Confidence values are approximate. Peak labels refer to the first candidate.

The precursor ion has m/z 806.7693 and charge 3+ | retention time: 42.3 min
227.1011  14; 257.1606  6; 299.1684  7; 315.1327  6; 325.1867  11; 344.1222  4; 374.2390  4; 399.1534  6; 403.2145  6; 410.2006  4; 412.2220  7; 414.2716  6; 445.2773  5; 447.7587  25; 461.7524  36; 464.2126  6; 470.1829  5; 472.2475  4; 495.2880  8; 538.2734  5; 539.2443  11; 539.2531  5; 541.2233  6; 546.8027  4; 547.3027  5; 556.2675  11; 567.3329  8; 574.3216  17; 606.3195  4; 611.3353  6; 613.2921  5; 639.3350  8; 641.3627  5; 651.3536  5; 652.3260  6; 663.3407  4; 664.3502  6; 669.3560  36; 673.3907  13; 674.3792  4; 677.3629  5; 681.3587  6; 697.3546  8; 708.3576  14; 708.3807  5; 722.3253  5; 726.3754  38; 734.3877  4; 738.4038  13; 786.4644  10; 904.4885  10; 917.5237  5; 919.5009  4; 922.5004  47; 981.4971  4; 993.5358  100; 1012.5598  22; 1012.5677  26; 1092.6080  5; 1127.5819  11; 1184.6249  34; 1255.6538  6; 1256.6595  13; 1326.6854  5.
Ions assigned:
993.5358  b11
922.5004  b10
726.3754  b8
669.3560  b7
1184.6249  y11
1012.5677  y9
574.3216  y5
708.3576  b8-H2O
227.1011  internal-PE
673.3907  y6
556.2675  b6
325.1867  internal-GIGP
1127.5819  y10
539.2443  b6-NH3
904.4885  b10-H2O
786.4644  y7
639.3350  internal-PEIVEA
299.1684  b3
257.1606  y2-H2O
652.3260  b7-NH3
399.1534  internal-GDPE
1255.6538  y12
651.3536  b7-H2O
1092.6080  b12
1326.6854  y13
445.2773  y4
641.3627  a7
410.2006  b4-H2O
374.2390  y3
Match: QGLEAGIGPVAVAAGDPEIVEAVQK
Match probability: 99%
Close rivals: n/a
Modifications: none | Calculated monoisotopic mass: 2417.2802 Da | Matched intensity: 64% | Cleavages seen: 16 of 24 | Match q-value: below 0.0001 | From protein: 3-deoxy-manno-octulosonate cytidylyltransferase (CCNA_03029, A0A0H3CB80) | Location: 36-60 | Precursor neutral mass: 2417.286 Da

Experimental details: Taxon: Caulobacter vibrioides NA1000. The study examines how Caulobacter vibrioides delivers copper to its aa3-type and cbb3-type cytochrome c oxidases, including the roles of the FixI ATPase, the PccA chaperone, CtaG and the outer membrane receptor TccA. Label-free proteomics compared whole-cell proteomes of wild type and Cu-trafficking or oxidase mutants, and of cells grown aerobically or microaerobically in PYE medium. Sample details: strain: NA1000; material: whole cells. Digestion was done with trypsin. Analysis was carried out on timsTOF Pro.